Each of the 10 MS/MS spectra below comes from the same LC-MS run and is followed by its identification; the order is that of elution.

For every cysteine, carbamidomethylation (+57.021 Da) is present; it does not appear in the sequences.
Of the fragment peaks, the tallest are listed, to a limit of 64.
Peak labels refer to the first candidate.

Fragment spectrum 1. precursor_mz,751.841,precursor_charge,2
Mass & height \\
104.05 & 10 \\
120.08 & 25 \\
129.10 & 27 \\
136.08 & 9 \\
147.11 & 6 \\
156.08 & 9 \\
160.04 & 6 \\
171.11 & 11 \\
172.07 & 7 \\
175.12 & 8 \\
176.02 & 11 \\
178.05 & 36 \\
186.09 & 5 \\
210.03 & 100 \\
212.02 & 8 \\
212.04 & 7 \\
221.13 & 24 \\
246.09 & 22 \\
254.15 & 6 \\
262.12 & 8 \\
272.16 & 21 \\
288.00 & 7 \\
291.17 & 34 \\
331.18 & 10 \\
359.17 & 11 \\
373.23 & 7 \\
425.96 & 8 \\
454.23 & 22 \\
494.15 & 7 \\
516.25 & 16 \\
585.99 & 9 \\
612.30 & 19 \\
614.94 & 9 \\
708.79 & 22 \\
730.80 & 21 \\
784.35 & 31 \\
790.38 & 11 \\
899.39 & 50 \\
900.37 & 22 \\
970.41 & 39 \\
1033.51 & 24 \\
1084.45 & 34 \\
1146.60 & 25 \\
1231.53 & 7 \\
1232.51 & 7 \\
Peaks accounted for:
| m/z | ion |
|---|---|
| 147.11 | y(1)+ +K |
| 291.17 | y(3)+ +SG |
| 454.23 | y(4)+ +Y |
| 612.30 | y(6)+ +SA |
| 784.35 | y(8)+ +GD |
| 899.39 | y(9)+ +D |
| 970.41 | y(10)+ +A |
| 1084.45 | y(11)+ +N |
| 1231.53 | y(12)+ +F |
| 171.11 | b(2)+ +IG |
| 272.16 | b(3)+ +T |
| 129.10 | y(1)-H2O+ |
| 254.15 | b(3)-H2O+ |
| 516.25 | b(5)-NH3+ |
| 186.09 | internal NA |
| 262.12 | internal FN |
| 120.08 | immonium F |
| 136.08 | immonium Y |
Possible peptides:
1. IGTFNADGDSAYSGK, almost certain
Mods: none | Bond coverage: 10 of 14 | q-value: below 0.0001

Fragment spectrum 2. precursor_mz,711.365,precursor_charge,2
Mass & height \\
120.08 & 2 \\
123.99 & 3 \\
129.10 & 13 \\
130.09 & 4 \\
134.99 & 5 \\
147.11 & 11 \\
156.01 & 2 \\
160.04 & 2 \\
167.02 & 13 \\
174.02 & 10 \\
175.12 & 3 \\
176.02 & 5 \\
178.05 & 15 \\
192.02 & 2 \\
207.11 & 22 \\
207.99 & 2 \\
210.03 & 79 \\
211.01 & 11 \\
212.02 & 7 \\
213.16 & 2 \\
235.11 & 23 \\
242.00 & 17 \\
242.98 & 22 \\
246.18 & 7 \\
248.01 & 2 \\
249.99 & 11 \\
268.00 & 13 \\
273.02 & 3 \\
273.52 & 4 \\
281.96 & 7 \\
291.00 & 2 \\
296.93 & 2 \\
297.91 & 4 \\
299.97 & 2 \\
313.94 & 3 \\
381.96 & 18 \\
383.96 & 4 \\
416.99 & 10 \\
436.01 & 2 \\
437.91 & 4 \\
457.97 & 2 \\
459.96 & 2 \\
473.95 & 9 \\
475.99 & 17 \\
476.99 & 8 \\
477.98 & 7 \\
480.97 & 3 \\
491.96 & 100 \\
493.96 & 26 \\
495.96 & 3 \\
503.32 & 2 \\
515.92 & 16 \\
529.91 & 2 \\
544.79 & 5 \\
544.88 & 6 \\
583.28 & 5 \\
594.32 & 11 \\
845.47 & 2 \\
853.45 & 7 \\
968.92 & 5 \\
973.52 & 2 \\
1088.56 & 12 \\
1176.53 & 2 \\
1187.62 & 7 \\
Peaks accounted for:
| m/z | ion |
|---|---|
| 147.11 | y(1)+ +K |
| 246.18 | y(2)+ +V |
| 503.32 | y(4)+ +KE |
| 845.47 | y(7)+ +NLD |
| 973.52 | y(8)+ +Q |
| 1088.56 | y(9)+ +D |
| 544.79 | y(9)++ |
| 1187.62 | y(10)+ +V |
| 594.32 | y(10)++ |
| 235.11 | b(2)+ +SF |
| 1176.53 | b(10)+ |
| 129.10 | y(1)-H2O+ |
| 130.09 | y(1)-NH3+ |
| 207.11 | a(2)+ |
| 120.08 | immonium F |
Possible peptides:
1. SFVDQNLDKEVK, almost certain
Mods: none | Bond coverage: 7 of 11 | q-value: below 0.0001

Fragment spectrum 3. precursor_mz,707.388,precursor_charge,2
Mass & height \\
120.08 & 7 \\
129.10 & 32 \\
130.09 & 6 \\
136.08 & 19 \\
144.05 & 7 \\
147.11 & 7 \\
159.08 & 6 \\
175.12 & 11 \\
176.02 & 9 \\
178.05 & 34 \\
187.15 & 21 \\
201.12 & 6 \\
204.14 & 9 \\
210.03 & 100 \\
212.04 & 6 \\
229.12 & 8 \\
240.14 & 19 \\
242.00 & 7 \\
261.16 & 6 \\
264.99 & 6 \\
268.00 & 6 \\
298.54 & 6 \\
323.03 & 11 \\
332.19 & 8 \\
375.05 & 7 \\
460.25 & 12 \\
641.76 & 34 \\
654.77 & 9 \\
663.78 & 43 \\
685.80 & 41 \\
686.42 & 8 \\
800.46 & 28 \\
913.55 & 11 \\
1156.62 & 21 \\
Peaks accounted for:
| m/z | ion |
|---|---|
| 147.11 | y(1)+ +K |
| 204.14 | y(2)+ +G |
| 332.19 | y(3)+ +Q |
| 460.25 | y(4)+ +Q |
| 686.42 | y(6)+ +LL |
| 800.46 | y(7)+ +N |
| 913.55 | y(8)+ +L |
| 1156.62 | y(10)+ +EN |
| 159.08 | b(2)+ +AS |
| 129.10 | y(1)-H2O+ |
| 130.09 | y(1)-NH3+ |
| 240.14 | b(3)-H2O+ |
Possible peptides:
1. ASVENLNLLQQGK, almost certain
Mods: none | Bond coverage: 9 of 12 | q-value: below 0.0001

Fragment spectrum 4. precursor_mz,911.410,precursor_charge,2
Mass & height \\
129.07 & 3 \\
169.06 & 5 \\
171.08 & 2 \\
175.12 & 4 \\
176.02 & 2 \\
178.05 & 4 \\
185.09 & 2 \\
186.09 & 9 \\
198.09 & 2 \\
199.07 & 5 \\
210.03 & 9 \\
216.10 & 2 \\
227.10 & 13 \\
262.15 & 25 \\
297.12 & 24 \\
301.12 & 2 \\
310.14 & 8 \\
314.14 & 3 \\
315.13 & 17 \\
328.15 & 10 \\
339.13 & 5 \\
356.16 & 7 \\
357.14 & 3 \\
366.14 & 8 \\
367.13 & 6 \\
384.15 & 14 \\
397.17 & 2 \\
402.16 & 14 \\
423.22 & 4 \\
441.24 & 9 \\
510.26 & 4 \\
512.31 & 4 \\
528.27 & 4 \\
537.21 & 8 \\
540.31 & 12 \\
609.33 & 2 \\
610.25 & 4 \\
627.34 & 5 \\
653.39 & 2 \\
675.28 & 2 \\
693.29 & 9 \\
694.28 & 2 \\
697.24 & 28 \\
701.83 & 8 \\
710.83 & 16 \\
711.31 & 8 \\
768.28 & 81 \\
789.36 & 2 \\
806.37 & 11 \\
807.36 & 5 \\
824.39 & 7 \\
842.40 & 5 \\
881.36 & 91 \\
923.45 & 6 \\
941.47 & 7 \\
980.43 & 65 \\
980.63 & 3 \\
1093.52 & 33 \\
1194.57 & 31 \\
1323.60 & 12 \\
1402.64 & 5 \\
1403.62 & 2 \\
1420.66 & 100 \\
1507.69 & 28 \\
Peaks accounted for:
| m/z | ion |
|---|---|
| 175.12 | y(1)+ +R |
| 262.15 | y(2)+ +S |
| 537.21 | y(4)+ +CD |
| 697.24 | y(5)+ +C |
| 768.28 | y(6)+ +A |
| 881.36 | y(7)+ +I |
| 980.43 | y(8)+ +V |
| 1093.52 | y(9)+ +L |
| 1194.57 | y(10)+ +T |
| 1323.60 | y(11)+ +E |
| 1420.66 | y(12)+ +P |
| 710.83 | y(12)++ |
| 1507.69 | y(13)+ +S |
| 315.13 | b(3)+ +EGQ |
| 402.16 | b(4)+ +S |
| 941.47 | b(9)+ |
| 1402.64 | y(12)-H2O+ |
| 701.83 | y(12)-H2O++ |
| 169.06 | b(2)-H2O+ |
| 297.12 | b(3)-H2O+ |
| 384.15 | b(4)-H2O+ |
| 610.25 | b(6)-H2O+ |
| 923.45 | b(9)-H2O+ |
| 185.09 | internal SP |
| 186.09 | internal GQ |
| 198.09 | internal QS-H2O |
| 216.10 | internal QS |
| 227.10 | internal PE |
| 310.14 | internal PET-H2O |
| 314.14 | internal SPE |
| 328.15 | internal PET |
| 441.24 | internal PETL |
| 540.31 | internal PETLV |
| 653.39 | internal PETLVI |
Possible peptides:
1. EGQSPETLVIACCDSR, almost certain
Mods: only the fixed ones | Bond coverage: 12 of 15 | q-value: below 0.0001

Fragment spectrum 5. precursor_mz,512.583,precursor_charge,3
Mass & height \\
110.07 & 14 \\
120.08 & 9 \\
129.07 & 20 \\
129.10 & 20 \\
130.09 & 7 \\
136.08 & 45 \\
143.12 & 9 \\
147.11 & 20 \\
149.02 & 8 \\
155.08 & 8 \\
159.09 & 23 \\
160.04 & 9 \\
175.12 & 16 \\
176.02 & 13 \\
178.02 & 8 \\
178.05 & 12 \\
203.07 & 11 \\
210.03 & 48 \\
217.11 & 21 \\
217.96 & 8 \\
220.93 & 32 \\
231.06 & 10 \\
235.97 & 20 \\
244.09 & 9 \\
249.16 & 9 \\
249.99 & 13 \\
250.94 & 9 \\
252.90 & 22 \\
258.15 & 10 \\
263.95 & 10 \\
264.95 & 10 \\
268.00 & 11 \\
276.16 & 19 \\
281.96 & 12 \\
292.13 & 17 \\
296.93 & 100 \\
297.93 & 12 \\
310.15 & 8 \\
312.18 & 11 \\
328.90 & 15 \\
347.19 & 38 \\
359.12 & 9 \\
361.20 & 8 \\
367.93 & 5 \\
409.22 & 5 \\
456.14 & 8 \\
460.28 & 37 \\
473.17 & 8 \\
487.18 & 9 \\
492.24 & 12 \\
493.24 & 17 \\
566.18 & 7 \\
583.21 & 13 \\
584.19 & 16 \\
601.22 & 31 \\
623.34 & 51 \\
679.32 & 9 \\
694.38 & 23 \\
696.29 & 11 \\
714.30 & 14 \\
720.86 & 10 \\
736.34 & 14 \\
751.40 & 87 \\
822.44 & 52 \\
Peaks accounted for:
| m/z | ion |
|---|---|
| 147.11 | y(1)+ +K |
| 276.16 | y(2)+ +E |
| 347.19 | y(3)+ +A |
| 460.28 | y(4)+ +L |
| 623.34 | y(5)+ +Y |
| 312.18 | y(5)++ |
| 694.38 | y(6)+ +A |
| 751.40 | y(7)+ +G |
| 822.44 | y(8)+ +A |
| 231.06 | b(2)+ +DD |
| 359.12 | b(3)+ +Q |
| 487.18 | b(4)+ +Q |
| 601.22 | b(6)+ +GG |
| 714.30 | b(7)+ +I |
| 129.10 | y(1)-H2O+ |
| 130.09 | y(1)-NH3+ |
| 258.15 | y(2)-H2O+ |
| 583.21 | b(6)-H2O+ |
| 584.19 | b(6)-NH3+ |
| 203.07 | a(2)+ |
| 129.07 | internal AG |
| 244.09 | internal DQ |
| 292.13 | internal GAY |
| 136.08 | immonium Y |
Possible peptides:
1. DDQQGGIAGAYLAEK, almost certain
Mods: none | Bond coverage: 12 of 14 | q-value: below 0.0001

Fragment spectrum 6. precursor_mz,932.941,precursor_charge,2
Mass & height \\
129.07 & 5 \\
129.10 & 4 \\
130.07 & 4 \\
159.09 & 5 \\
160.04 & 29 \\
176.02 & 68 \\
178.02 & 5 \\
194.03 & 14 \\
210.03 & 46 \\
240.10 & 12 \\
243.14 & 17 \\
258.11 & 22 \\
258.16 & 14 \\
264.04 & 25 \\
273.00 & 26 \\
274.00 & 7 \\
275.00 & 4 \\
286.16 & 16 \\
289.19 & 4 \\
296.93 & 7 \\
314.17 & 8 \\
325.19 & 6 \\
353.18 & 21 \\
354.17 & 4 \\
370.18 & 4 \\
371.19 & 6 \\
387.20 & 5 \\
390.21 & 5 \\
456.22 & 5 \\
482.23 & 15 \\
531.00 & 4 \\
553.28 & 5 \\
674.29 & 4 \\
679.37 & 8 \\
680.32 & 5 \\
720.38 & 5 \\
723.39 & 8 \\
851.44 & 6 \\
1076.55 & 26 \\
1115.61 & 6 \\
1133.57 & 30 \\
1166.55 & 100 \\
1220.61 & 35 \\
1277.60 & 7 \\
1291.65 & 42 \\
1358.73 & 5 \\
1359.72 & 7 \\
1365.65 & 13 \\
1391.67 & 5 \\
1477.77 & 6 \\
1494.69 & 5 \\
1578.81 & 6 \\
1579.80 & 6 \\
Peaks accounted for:
| m/z | ion |
|---|---|
| 289.19 | y(3)+ +AAK |
| 720.38 | y(7)+ |
| 1166.55 | y(11)+ |
| 1365.65 | y(13)+ +AQ |
| 1494.69 | y(14)+ +E |
| 258.11 | b(2)+ +EQ |
| 371.19 | b(3)+ +L |
| 129.10 | y(1)-H2O+ |
| 240.10 | b(2)-H2O+ |
| 353.18 | b(3)-H2O+ |
| 354.17 | b(3)-NH3+ |
| 482.23 | b(4)-H2O+ |
| 314.17 | internal LEA |
| 159.09 | immonium W |
Possible peptides:
1. EQLEAQPAYDASSWAAK, highly likely
Mods: none | Bond coverage: 6 of 16 | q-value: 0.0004

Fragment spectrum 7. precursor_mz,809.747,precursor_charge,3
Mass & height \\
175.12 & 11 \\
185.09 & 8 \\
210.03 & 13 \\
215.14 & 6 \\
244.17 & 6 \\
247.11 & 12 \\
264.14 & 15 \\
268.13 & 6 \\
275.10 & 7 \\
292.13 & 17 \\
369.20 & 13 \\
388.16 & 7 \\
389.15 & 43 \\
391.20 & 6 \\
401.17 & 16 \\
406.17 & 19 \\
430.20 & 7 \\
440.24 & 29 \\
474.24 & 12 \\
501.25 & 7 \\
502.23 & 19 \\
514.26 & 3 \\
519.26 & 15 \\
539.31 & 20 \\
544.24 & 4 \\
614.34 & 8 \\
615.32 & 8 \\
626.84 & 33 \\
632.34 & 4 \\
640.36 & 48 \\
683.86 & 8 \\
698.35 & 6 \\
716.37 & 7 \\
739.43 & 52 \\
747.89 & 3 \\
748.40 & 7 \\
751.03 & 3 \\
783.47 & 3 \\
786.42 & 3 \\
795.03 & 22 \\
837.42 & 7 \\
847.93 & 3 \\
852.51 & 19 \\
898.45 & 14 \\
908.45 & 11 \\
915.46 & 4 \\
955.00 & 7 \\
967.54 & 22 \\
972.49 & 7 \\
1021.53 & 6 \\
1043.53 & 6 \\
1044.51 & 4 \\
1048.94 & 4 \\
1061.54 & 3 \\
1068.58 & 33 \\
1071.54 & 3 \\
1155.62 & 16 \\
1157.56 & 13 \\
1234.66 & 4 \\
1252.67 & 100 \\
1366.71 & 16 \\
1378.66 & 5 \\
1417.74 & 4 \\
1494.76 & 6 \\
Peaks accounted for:
| m/z | ion |
|---|---|
| 175.12 | y(1)+ +R |
| 369.20 | y(3)+ +GH |
| 440.24 | y(4)+ +A |
| 539.31 | y(5)+ +V |
| 640.36 | y(6)+ +T |
| 739.43 | y(7)+ +V |
| 852.51 | y(8)+ +I |
| 967.54 | y(9)+ +D |
| 1068.58 | y(10)+ +T |
| 1155.62 | y(11)+ +S |
| 1252.67 | y(12)+ +P |
| 626.84 | y(12)++ |
| 1366.71 | y(13)+ +N |
| 683.86 | y(13)++ |
| 1494.76 | y(15)+ +GA |
| 747.89 | y(15)++ |
| 847.93 | y(17)++ +AE |
| 898.45 | y(18)++ +T |
| 955.00 | y(19)++ +L |
| 292.13 | b(2)+ +QY |
| 406.17 | b(3)+ +N |
| 519.26 | b(4)+ +L |
| 632.34 | b(5)+ +L |
| 1061.54 | b(10)+ |
| 1234.66 | y(12)-H2O+ |
| 275.10 | b(2)-NH3+ |
| 388.16 | b(3)-H2O+ |
| 389.15 | b(3)-NH3+ |
| 501.25 | b(4)-H2O+ |
| 502.23 | b(4)-NH3+ |
| 614.34 | b(5)-H2O+ |
| 615.32 | b(5)-NH3+ |
| 716.37 | b(6)-NH3+ |
| 786.42 | b(7)-H2O+ |
| 915.46 | b(8)-H2O+ |
| 972.49 | b(9)-H2O+ |
| 1043.53 | b(10)-H2O+ |
| 1044.51 | b(10)-NH3+ |
| 1157.56 | b(11)-H2O+ |
| 264.14 | a(2)+ |
| 185.09 | internal PS |
| 215.14 | internal LT |
| 391.20 | internal YNL |
| 401.17 | internal PSTD |
| 514.26 | internal PSTDI |
Possible peptides:
1. QYNLLTAEGANPSTDIVTVAGHR, almost certain
Mods: none | Bond coverage: 18 of 22 | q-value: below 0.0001

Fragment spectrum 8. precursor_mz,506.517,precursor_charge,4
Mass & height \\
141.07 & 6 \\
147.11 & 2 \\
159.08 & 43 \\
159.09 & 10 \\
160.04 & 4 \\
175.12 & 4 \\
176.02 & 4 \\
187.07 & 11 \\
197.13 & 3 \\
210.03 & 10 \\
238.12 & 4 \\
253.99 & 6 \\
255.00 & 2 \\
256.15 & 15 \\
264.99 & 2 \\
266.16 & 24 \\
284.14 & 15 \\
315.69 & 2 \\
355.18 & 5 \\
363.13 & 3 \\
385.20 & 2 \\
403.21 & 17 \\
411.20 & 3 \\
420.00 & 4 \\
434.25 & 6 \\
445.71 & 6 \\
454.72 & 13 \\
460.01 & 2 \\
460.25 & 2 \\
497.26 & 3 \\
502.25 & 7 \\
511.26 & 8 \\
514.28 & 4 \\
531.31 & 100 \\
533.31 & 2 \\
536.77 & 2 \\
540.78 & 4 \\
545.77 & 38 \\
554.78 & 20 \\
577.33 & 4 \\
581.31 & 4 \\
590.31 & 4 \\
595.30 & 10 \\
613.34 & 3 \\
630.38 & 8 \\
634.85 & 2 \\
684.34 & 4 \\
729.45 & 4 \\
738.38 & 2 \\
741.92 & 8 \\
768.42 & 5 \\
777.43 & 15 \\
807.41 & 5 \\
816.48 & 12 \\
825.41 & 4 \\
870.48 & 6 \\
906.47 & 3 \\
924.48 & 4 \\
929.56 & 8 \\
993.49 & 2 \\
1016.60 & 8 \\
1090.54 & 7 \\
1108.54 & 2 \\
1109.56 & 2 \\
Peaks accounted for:
| m/z | ion |
|---|---|
| 147.11 | y(1)+ +K |
| 434.25 | y(3)+ +MR |
| 531.31 | y(4)+ +P |
| 266.16 | y(4)++ |
| 630.38 | y(5)+ +V |
| 315.69 | y(5)++ |
| 729.45 | y(6)+ +V |
| 816.48 | y(7)+ +S |
| 929.56 | y(8)+ +L |
| 1016.60 | y(9)+ +S |
| 577.33 | y(10)++ +H |
| 634.85 | y(11)++ +D |
| 741.92 | y(13)++ +TI |
| 777.43 | y(14)++ +A |
| 870.48 | y(15)++ +W |
| 460.01 | y(16)++++ +P |
| 187.07 | b(2)+ +DA |
| 514.28 | y(4)-NH3+ |
| 768.42 | y(14)-H2O++ |
| 159.08 | a(2)+ |
| 197.13 | internal VP |
| 256.15 | internal PW-CO |
| 284.14 | internal PW |
| 355.18 | internal APW |
| 385.20 | internal PMR |
| 159.09 | immonium W |
Possible peptides:
1. DAPWATIDHSLSVVPMRK, almost certain
Mods: none | Bond coverage: 14 of 17 | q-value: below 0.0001

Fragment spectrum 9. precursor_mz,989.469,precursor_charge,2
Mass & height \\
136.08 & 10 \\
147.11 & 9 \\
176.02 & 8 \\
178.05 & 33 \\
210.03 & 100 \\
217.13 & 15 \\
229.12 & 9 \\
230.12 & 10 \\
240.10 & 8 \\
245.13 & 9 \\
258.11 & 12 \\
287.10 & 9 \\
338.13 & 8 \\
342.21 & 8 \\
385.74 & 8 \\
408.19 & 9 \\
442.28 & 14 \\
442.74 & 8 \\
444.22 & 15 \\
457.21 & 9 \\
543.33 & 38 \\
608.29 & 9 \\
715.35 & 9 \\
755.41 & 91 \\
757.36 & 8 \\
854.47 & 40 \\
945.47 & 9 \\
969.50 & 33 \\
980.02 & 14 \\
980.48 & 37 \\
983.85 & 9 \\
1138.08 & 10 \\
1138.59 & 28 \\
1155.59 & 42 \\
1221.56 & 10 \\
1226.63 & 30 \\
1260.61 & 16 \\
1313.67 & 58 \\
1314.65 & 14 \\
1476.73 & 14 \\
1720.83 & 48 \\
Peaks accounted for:
| m/z | ion |
|---|---|
| 442.28 | y(4)+ |
| 543.33 | y(5)+ +T |
| 755.41 | y(7)+ +PD |
| 854.47 | y(8)+ +V |
| 969.50 | y(9)+ +D |
| 1155.59 | y(10)+ +W |
| 1226.63 | y(11)+ +A |
| 1313.67 | y(12)+ +S |
| 1476.73 | y(13)+ +Y |
| 1720.83 | y(15)+ +PF |
| 258.11 | b(2)+ +QE |
| 240.10 | b(2)-H2O+ |
| 338.13 | b(3)-NH3+ |
| 230.12 | a(2)+ |
| 980.48 | p-H2O++ |
| 217.13 | internal PF-CO |
| 245.13 | internal PF |
| 136.08 | immonium Y |
Possible peptides:
1. QEPFYSAWDVPDTPLGR, almost certain
Mods: none | Bond coverage: 10 of 16 | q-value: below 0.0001

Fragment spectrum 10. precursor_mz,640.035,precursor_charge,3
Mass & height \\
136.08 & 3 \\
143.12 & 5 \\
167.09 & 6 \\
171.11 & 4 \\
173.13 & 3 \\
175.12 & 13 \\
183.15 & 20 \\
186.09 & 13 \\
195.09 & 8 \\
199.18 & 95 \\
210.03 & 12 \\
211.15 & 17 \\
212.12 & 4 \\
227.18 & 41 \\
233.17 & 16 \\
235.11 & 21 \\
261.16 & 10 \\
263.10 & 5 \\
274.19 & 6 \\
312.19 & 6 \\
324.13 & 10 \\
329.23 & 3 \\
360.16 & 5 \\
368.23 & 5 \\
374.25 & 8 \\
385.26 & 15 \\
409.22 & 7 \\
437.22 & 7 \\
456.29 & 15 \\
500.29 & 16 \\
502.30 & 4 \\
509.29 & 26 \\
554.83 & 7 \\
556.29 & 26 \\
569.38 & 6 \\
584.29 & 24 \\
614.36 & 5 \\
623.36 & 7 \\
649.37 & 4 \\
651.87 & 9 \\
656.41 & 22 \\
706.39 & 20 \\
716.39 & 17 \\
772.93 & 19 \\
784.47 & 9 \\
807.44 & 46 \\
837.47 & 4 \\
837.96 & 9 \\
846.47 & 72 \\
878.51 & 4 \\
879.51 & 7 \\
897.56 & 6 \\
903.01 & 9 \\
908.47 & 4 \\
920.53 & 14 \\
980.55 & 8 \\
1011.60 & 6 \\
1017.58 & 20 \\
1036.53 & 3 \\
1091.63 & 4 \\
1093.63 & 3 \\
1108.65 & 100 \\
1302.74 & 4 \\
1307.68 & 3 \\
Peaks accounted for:
| m/z | ion |
|---|---|
| 175.12 | y(1)+ +R |
| 385.26 | y(3)+ +PL |
| 456.29 | y(4)+ +A |
| 569.38 | y(5)+ +L |
| 656.41 | y(6)+ +S |
| 784.47 | y(7)+ +Q |
| 897.56 | y(8)+ +L |
| 1011.60 | y(9)+ +N |
| 1108.65 | y(10)+ +P |
| 554.83 | y(10)++ |
| 623.36 | y(11)++ +H |
| 1302.74 | y(12)+ +G |
| 651.87 | y(12)++ |
| 716.39 | y(13)++ +E |
| 772.93 | y(14)++ +L |
| 846.47 | y(15)++ +F |
| 903.01 | y(16)++ +I |
| 227.18 | b(2)+ +II |
| 374.25 | b(3)+ +F |
| 368.23 | y(3)-NH3+ |
| 1091.63 | y(10)-NH3+ |
| 614.36 | y(11)-H2O++ |
| 837.47 | y(15)-H2O++ |
| 837.96 | y(15)-NH3++ |
| 807.44 | b(15)-NH3++ |
| 199.18 | a(2)+ |
| 167.09 | internal GH-CO |
| 183.15 | internal PL-CO |
| 195.09 | internal GH |
| 211.15 | internal PL |
| 233.17 | internal IF-CO |
| 261.16 | internal IF |
| 324.13 | internal EGH |
| 437.22 | internal LEGH |
Possible peptides:
1. IIFLEGHPNLQSLAPLR, almost certain
Mods: none | Bond coverage: 15 of 16 | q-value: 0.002

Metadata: The digesting enzyme was trypsin. Data acquired on Q Exactive.